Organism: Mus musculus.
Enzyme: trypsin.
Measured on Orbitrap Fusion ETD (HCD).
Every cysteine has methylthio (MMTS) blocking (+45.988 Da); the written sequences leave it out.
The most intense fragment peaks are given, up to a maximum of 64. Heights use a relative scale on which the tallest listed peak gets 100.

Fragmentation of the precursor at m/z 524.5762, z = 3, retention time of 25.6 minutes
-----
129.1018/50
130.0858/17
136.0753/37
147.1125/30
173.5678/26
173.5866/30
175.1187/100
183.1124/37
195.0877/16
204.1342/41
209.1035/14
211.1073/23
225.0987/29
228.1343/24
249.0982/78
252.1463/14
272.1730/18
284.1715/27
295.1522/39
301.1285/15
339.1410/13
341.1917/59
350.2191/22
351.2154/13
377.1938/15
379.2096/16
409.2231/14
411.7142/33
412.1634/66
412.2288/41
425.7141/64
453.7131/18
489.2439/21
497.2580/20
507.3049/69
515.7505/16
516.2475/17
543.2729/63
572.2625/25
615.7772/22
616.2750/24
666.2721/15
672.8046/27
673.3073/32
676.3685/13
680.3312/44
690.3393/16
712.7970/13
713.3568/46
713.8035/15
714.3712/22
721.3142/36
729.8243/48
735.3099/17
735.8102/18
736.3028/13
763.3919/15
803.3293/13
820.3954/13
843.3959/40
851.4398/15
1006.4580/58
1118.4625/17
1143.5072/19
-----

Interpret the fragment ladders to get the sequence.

At charge 3+, a precursor m/z of 524.5762 gives a neutral mass of 1570.707 Da.

y ladder (C-terminus first), start = water + proton (19.018):
y1 147.1125: +128.0947 = K
y2 204.1342: +57.0217 = G
y3 341.1917: +137.0575 = H
y4 412.2288: +71.0371 = A
y5 543.2729: +131.0441 = M
y6 680.3312: +137.0583 = H
y7 843.3959: +163.0647 = Y
y8 1006.4580: +163.0621 = Y
y9 1143.5072: +137.0492 = H
Gap from the last y ion to MH+: 428.21 = a gap, left open

These singly charged ions give only part of the sequence: (428.21 Da)HYYHMAHGK.

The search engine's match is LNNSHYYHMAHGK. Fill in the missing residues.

LNNS accounts for the 428.21 gap (calc. 428.202).
The whole peptide comes to 1570.710 Da, against 1570.707 measured.

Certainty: 0.99
Peaks accounted for: 147.1125 [y1+]; 204.1342 [y2+]; 341.1917 [y3+]; 412.2288 [y4+]; 543.2729 [y5+]; 680.3312 [y6+]; 843.3959 [y7+]; 1006.4580 [y8+]; 1143.5072 [y9+]; 572.2625 [y9++]; 615.7772 [y10++]; 672.8046 [y11++]; 729.8243 [y12++]; 228.1343 [b2+]; 616.2750 [b10++]; 129.1018 [y1-H2O+]; 130.0858 [y1-NH3+]; 721.3142 [y12-NH3++]; 211.1073 [b2-NH3+]; 339.1410 [internal NSH]; 136.0753 [imm. Y]; 673.3073 [y11++ isotope]